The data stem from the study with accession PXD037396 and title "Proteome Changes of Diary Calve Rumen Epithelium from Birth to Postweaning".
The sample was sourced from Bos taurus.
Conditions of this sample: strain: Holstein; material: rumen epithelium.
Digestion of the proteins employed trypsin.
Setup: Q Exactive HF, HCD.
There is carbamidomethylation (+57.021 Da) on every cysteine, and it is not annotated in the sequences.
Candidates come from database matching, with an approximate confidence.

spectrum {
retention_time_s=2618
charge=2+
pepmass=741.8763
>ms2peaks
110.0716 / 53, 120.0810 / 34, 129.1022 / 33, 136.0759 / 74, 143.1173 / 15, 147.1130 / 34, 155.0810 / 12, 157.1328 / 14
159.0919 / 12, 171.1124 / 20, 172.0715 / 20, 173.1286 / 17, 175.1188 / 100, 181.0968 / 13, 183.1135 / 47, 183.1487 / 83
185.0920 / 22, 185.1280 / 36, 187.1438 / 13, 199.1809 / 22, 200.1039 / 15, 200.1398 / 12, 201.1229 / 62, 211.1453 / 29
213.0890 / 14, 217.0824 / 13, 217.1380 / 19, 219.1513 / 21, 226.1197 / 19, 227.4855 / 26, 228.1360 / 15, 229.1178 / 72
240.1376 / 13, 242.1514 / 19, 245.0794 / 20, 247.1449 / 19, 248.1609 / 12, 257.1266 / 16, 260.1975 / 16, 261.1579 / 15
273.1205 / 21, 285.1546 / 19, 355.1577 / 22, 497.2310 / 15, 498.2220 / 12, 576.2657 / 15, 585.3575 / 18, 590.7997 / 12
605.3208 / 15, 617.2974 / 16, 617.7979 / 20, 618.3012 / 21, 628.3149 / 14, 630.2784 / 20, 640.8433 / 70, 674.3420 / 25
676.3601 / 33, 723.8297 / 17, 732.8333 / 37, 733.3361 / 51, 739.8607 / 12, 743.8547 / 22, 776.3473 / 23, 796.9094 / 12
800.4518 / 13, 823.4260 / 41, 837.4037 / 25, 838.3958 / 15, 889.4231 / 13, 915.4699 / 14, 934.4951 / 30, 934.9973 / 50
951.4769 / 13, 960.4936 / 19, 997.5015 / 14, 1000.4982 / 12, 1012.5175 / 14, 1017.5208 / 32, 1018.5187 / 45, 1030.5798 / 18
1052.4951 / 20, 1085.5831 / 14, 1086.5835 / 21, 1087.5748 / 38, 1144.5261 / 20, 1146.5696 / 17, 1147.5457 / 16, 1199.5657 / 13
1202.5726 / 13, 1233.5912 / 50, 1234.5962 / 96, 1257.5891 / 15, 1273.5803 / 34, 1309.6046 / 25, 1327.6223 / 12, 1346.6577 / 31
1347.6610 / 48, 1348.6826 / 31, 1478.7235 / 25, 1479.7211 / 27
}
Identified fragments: 147.1130 y1 | 576.2657 y5 | 776.3473 y7 | 889.4231 y8 | 1052.4951 y9 | 1199.5657 y10 | 185.1280 b2 | 129.1022 y1-H2O | 157.1328 a2 | 120.0810 imm F | 136.0759 imm Y
Candidate peptides:
* IAVFYIAEGQEDK [0.90]
Modifications: none | Molecular formula: C68H103N15O22 | Mass error: -1.5 ppm | Matched intensity: 12% | From protein: Ral GTPase activating protein catalytic subunit alpha 2 (RALGAPA2, A0A3Q1NIX8) | Position in protein: 1656-1668 | Organism: Bos taurus | Precursor neutral mass: 1481.738 Da | Residues the ladder does not order: I1-A2, A7-E8, G9-D12
Looks chimeric with: LDETGNLMISEGHFASETIR, charge 3, m/z 740.69; its peaks: 175.1188 y1 | 229.1178 b2 | 630.2784 b6 | 960.4936 y8 | 1017.5208 y9 | 1233.5912 y11